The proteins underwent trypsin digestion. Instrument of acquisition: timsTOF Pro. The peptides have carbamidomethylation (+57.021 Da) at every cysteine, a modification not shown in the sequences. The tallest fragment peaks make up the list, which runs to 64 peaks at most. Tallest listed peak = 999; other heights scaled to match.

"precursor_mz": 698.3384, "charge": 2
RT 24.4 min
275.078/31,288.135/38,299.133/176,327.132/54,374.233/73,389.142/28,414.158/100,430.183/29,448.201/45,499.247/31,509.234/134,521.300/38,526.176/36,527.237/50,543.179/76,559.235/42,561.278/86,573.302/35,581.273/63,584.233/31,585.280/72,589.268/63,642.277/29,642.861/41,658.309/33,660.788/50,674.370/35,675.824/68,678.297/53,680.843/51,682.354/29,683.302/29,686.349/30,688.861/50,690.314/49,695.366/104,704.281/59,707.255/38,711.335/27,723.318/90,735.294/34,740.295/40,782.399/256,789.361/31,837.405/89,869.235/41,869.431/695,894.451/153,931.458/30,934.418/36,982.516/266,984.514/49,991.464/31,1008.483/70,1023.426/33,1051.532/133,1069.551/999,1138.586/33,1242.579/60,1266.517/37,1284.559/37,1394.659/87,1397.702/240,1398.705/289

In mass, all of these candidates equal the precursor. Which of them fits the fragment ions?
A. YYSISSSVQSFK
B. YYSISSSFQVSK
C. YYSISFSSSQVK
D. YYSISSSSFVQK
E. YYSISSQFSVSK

It is D, YYSISSSSFVQK. The counts of b and y ions that match are 7 for A, 7 for B, 7 for C, 9 for D and 7 for E.

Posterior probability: 99%
Annotated peaks: 299.133 [a_2], 327.132 [b_2], 374.233 [y_3], 414.158 [b_3], 509.234 [b_4-H2O], 521.300 [y_4], 683.302 [b_6-H2O], 695.366 [y_6], 782.399 [y_7], 869.431 [y_8], 982.516 [y_9], 1051.532 [y_10-H2O], 1069.551 [y_10]